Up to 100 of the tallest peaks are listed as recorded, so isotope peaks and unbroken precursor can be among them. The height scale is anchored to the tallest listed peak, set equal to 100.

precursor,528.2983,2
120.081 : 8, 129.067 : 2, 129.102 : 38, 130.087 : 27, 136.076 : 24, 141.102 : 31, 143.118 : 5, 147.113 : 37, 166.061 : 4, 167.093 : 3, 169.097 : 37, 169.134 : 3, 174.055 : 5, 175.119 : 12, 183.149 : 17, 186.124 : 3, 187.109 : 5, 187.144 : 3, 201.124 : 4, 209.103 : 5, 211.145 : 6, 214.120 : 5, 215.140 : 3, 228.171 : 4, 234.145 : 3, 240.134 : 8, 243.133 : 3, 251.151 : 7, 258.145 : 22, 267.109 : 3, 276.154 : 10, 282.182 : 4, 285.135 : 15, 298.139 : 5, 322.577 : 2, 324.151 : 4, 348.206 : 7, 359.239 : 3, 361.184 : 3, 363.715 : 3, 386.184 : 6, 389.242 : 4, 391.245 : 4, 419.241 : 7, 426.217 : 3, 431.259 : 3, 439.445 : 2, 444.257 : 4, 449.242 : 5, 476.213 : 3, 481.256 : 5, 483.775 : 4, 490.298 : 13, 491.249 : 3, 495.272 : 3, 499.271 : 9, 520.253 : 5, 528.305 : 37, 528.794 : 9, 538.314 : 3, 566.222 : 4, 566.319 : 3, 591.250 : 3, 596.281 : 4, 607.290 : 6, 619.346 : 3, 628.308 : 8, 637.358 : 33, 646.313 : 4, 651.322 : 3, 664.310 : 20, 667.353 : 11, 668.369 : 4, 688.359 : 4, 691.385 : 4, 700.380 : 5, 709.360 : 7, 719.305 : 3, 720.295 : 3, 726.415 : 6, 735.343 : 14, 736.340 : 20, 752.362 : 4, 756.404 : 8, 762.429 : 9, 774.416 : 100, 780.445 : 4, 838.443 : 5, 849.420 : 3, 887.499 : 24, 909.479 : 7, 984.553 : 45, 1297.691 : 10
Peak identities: 147.11 is y1+, 276.15 is y2+, 389.24 is y3+, 637.36 is y5+, 774.42 is y6+, 887.50 is y7+, 444.26 is y7++, 984.55 is y8+, 169.10 is b2+, 282.18 is b3+, 419.24 is b4+, 667.35 is b6+, 780.45 is b7+, 909.48 is b8+, 129.10 is y1-H2O+, 130.09 is y1-NH3+, 258.15 is y2-H2O+, 619.35 is y5-H2O+, 756.40 is y6-H2O+, 483.78 is y8-H2O++, 762.43 is b7-H2O+, 141.10 is a2+, 391.25 is a4+, 183.15 is internal PI-CO, 187.14 is internal TI-CO, 211.15 is internal PI, 215.14 is internal TI, 243.13 is internal IE, 251.15 is internal IH, 285.14 is internal HF, 348.21 is internal PIH, 386.18 is internal HFT, 491.25 is internal FTIE, 495.27 is internal PIHF, 499.27 is internal IHFT, 120.08 is immonium F
Assignment: APIHFTIEK (high, 99%)
Formula: C50H78N12O13; Precursor mass error: +0.9 ppm; Matched intensity: 61%; Cleavages seen: 7 of 8; Protein match: Platelet endothelial cell adhesion molecule (PECAM1, P16284); Residues: 159-167; Observed mass: 1054.582 Da

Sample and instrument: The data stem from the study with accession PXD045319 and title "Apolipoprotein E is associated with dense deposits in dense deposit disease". In terms of species, the sample is from Homo sapiens. The enzyme used for digestion was trypsin.